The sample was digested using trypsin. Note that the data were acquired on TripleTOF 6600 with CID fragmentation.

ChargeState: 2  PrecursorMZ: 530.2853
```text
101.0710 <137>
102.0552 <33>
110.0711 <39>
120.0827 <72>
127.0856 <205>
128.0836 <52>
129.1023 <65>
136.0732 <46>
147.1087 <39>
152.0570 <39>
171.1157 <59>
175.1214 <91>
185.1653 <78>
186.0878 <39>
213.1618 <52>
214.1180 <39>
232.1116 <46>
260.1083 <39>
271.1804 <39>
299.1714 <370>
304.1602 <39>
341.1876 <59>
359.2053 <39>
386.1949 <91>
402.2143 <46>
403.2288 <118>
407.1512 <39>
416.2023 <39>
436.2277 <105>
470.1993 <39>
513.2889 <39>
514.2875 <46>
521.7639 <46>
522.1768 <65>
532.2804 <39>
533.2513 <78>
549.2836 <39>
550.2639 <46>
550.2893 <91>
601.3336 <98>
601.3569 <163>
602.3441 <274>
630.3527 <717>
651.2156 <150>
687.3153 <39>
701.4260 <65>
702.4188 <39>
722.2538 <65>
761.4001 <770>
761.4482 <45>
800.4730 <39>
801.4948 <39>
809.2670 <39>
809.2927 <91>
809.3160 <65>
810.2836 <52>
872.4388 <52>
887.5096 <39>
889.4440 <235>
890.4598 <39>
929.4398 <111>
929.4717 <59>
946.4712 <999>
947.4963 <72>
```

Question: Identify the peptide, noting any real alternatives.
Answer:
#1 IGQMVQVER (very high)

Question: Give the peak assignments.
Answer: y1 175.12; y2 304.16; y3 403.23; y5 630.35; y6 761.40; y7 889.44; y8 946.47; b2 171.12; b3 299.17; y7-NH3 872.44; y7-H2O++ 436.23; y8-NH3 929.44; a3 271.18; prec-NH3++ 521.76; internal GQ 186.09; imm Q 101.07; imm E 102.06